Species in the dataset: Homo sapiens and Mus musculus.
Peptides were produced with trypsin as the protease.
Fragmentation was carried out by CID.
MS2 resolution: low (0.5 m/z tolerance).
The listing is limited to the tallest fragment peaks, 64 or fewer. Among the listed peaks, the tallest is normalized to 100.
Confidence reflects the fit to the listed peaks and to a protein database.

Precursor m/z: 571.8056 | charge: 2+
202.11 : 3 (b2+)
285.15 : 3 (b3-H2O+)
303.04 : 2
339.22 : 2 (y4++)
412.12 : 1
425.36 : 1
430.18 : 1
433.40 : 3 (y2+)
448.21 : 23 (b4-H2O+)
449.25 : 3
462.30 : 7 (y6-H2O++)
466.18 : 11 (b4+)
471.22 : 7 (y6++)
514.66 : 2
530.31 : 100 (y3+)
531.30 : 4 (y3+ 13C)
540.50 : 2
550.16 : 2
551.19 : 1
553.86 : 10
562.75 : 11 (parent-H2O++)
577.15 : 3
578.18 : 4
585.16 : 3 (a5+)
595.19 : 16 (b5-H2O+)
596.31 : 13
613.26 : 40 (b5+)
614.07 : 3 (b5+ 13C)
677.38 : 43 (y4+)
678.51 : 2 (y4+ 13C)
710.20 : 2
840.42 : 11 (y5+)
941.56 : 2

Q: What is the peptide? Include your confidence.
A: NSTYFPGK(+229.16) - 0.99

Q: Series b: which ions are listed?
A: b2, b4 and b5.

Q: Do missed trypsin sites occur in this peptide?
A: Count: 0.

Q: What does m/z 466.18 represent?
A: Assignment for m/z 466.18: b4+, i.e. the first 4 residues (NSTY), charge 1+.